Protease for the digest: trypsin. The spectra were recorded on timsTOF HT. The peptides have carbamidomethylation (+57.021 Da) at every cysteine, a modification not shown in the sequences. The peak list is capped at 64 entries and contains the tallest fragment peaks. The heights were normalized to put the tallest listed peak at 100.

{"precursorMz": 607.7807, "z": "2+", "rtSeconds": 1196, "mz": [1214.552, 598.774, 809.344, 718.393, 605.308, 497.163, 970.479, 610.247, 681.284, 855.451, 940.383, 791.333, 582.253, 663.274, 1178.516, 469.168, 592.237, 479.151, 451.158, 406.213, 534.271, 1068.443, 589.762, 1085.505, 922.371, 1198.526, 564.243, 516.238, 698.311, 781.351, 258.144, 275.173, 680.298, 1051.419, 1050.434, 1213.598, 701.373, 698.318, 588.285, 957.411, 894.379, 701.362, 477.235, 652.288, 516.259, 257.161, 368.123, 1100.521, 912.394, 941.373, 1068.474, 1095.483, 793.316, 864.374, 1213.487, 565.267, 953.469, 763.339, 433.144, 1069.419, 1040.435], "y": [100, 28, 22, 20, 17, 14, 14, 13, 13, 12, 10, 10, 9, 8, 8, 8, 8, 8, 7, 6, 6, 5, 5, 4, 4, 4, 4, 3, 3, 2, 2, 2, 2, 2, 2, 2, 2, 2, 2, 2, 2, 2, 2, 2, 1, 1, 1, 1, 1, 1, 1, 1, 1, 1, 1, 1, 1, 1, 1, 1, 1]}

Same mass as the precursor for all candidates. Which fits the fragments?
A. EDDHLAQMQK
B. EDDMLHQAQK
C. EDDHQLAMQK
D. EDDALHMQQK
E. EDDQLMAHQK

A (EDDHLAQMQK). The counts of b and y ions that match are 14 for A, 6 for B, 10 for C, 8 for D and 6 for E.

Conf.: 99%
Peak annotations: 1214.552 is precursor, 598.774 is precursor-H2O++, 809.344 is b7, 718.393 is y6, 605.308 is y5, 497.163 is b4, 970.479 is y8, 610.247 is b5, 681.284 is b6, 855.451 is y7, 940.383 is b8, 791.333 is b7-H2O, 582.253 is a5, 663.274 is b6-H2O, 469.168 is a4, 592.237 is b5-H2O, 479.151 is b4-H2O, 406.213 is y3, 534.271 is y4, 1068.443 is b9, 1085.505 is y9, 922.371 is b8-H2O, 781.351 is a7, 258.144 is y2-NH3, 275.173 is y2, 1051.419 is b9-NH3, 1050.434 is b9-H2O, 588.285 is y5-NH3, 701.362 is y6-NH3, 477.235 is y8-NH3++, 516.259 is y4-H2O, 257.161 is y2-H2O, 368.123 is int DDH, 912.394 is a8, 1068.474 is y9-NH3